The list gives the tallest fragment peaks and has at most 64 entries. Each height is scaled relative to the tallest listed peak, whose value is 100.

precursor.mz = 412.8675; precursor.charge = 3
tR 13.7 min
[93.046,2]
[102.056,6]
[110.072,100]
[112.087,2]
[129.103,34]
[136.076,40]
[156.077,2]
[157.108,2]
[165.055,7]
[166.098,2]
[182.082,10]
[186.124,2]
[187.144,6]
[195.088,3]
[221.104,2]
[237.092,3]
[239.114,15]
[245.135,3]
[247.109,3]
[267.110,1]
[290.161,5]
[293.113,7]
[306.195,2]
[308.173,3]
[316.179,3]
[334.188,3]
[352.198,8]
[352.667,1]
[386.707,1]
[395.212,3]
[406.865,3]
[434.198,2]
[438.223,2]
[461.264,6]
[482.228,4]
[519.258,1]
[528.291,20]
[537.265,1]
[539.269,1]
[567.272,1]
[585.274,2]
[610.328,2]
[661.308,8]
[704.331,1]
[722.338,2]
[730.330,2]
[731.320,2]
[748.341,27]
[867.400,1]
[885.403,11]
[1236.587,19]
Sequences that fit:
1. HTIHSGRHEY - near certain, 99%
Modified residues: none | Calculated monoisotopic mass: 1235.5796 Da | Matched intensity: 70% | Backbone bonds with an ion: 6 of 9 | Source protein: Arrestin domain-containing protein 3 (ARRDC3, Q96B67) | Observed mass: 1235.581 Da
Ions assigned: {"102.056": "E immonium", "110.072": "H immonium", "112.087": "R-17 immonium", "136.076": "Y immonium", "182.082": "y1", "221.104": "b2-18", "239.114": "b2", "245.135": "b4(2+)", "267.110": "int HE", "293.113": "y2-18", "334.188": "b3-18", "352.198": "b3", "395.212": "b7(2+)", "406.865": "parent-18(3+)", "434.198": "y7-18(2+)", "438.223": "int HSGR", "519.258": "b9-18(2+)", "661.308": "y5", "730.330": "y6-18", "731.320": "y6-17", "748.341": "y6", "867.400": "y7-18", "885.403": "y7", "1236.587": "parent"}

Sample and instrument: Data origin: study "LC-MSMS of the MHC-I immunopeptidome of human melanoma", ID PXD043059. The sample originates from Homo sapiens. The sample: extract: MHC class I immunoprecipitated peptides. No protease was used to prepare these peptides. Spectrometer: orbitrap.